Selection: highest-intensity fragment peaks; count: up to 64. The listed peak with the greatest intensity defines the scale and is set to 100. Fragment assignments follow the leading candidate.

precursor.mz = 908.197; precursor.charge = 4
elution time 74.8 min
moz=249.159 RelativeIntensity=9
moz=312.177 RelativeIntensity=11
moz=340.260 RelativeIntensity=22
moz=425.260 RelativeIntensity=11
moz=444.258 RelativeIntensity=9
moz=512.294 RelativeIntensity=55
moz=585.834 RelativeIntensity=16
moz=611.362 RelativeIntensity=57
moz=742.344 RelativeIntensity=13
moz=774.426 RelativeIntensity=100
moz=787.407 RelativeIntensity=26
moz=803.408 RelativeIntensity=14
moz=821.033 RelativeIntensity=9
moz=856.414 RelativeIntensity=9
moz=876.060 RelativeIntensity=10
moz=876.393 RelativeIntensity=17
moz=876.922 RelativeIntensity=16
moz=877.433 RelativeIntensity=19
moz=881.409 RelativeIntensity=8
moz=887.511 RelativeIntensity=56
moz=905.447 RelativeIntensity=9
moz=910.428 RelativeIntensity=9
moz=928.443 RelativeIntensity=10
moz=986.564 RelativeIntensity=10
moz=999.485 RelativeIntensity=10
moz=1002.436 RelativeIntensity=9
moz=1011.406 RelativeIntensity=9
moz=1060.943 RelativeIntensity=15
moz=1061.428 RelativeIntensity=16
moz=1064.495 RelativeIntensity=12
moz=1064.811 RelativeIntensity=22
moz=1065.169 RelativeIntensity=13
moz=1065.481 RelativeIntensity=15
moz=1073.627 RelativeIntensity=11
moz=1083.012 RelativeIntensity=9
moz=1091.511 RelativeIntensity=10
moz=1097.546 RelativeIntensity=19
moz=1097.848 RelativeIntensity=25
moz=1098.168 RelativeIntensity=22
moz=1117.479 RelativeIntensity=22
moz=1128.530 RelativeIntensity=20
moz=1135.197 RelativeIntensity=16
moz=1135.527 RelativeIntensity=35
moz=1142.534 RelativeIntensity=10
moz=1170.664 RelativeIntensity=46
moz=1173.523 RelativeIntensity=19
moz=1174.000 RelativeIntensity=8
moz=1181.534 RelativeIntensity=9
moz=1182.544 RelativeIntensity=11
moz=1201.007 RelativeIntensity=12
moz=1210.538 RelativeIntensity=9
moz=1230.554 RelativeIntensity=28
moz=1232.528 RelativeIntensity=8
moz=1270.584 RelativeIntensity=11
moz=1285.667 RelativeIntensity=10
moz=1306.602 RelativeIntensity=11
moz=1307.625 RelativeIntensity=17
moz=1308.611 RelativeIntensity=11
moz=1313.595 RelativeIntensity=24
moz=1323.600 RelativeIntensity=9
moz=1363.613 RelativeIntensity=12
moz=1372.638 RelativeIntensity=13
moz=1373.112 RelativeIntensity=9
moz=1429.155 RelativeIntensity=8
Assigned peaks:
mz,ion
312.18,y2 +HR
425.26,y3 +L
512.29,y4 +S
611.36,y5 +V
774.43,y6 +Y
887.51,y7 +L
444.26,y7^2+
1170.66,y10 +PSV
585.83,y10^2+
1135.20,y29^3+
340.26,b3 +ILI
1285.67,b11
1230.55,b21^2+
1313.60,b23-H2O^2+
1363.61,b24-NH3^2+
1135.53,y29^3+ 13C
Plausible peptides: {"ILIVDWDVHHGNGTQHMFEDDPSVLYVSLHR": "probable"}
Mods: none
Monoisotopic mass: 3628.7521 Da
Matched intensity: 45%
Bonds covered: 10 of 30
Protein: Protein deacetylase HDAC6 (HDAC6, Q9UBN7)
Residues: 643-673
Species: Homo sapiens
Neutral mass: 3628.759 Da
Stretches of unproven order: V4-G11, N12-D21, P22-V24, H30-R31

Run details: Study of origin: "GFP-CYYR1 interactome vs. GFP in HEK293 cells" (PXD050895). Taxonomy: Homo sapiens. Sample conditions: strain: HEK293; material: cell lysate; extract: GFP-Trap affinity pull-down. The enzyme used for digestion was trypsin. Fragmentation was carried out by HCD, with Q Exactive HF-X as the instrument.